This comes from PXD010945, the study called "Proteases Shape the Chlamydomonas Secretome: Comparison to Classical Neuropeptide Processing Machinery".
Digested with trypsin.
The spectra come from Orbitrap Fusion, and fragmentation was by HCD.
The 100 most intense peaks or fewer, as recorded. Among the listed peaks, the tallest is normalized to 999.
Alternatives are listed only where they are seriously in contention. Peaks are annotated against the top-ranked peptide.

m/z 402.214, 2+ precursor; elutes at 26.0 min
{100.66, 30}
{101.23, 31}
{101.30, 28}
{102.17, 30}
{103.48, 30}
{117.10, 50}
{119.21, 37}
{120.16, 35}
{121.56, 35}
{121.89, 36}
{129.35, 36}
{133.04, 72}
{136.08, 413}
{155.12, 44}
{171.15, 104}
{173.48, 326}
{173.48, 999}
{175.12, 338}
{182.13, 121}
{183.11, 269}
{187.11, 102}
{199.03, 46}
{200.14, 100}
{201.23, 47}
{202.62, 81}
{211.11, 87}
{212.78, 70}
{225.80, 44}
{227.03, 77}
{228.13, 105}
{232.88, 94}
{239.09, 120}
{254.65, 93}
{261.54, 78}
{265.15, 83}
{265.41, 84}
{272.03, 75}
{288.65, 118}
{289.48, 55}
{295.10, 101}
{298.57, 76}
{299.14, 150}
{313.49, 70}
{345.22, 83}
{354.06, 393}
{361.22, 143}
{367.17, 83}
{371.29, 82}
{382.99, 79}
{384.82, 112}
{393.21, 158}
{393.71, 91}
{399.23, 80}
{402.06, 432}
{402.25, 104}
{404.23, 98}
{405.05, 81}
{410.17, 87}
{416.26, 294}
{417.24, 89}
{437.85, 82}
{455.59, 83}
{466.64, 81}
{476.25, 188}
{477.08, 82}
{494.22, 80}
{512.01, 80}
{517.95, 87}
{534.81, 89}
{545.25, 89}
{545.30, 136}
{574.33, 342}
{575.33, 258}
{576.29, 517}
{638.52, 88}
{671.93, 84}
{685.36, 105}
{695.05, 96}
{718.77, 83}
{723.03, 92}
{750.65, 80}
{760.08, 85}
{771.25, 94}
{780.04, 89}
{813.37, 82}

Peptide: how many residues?
Residues: 7.

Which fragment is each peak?
133.04 is immonium C(cam), 175.12 is y1, 200.14 is a2, 211.11 is b2-NH3, 228.13 is b2, 288.65 is y5 2+, 345.22 is y3, 393.21 is p-H2O 2+, 393.71 is p-H2O 2+ 13C, 399.23 is y4-NH3, 416.26 is y4, 576.29 is y5

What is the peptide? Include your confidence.
QVC[Carbamidomethyl]AGLR, 0.85

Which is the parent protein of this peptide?
tRNA-binding domain-containing protein (CHLRE_07g326950v5, A0A2K3DJL0), residues 122 to 128.

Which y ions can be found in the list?
y1, y3, y4 and y5.

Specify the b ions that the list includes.
b2.